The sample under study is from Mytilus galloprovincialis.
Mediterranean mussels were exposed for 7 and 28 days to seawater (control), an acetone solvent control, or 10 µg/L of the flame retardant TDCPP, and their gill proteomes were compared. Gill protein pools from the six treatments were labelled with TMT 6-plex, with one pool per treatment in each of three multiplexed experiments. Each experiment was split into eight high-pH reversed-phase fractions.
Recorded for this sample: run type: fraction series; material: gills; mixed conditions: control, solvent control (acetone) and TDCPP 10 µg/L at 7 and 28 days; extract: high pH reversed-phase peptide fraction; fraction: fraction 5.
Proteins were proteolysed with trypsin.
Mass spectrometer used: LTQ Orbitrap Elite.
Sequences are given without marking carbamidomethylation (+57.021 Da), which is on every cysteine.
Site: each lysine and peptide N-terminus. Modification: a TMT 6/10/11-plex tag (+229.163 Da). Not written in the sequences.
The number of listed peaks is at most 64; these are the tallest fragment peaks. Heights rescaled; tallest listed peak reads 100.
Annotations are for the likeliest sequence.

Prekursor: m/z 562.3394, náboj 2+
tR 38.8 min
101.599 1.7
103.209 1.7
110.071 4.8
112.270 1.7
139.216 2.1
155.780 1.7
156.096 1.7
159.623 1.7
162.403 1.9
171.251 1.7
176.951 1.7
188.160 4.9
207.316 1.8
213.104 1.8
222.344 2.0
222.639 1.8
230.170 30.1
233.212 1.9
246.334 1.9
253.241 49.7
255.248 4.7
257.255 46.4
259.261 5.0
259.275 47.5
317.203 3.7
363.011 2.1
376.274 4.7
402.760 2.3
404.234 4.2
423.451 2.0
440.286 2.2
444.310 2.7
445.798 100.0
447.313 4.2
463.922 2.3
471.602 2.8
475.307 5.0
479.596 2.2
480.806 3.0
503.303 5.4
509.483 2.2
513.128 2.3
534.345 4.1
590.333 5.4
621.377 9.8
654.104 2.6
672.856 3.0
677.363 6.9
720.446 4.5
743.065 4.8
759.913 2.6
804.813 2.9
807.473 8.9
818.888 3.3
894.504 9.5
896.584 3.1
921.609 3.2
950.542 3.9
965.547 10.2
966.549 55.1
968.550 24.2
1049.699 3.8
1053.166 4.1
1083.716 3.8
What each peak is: y1 +K 376.274; y2 +A 447.313; y3 +S 534.345; y4 +S 621.377; y5 +V 720.446; y6 +S 807.473; b1 +S 317.203; b2 +S 404.234; b3 +V 503.303; b4 +S 590.333; b5 +S 677.363; a3 475.307; tag ion 230.170
Best hit: SSVSSAK 90%
Modified residues: only the fixed ones; Elemental formula: C42[13C]8H88N10[15N]2O16; Precursor error: -0.7 ppm; Cleavages seen: 6 of 6; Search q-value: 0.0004; Taxon: Mytilus galloprovincialis; Measured neutral mass: 1122.664 Da; Order not shown by the fragments: none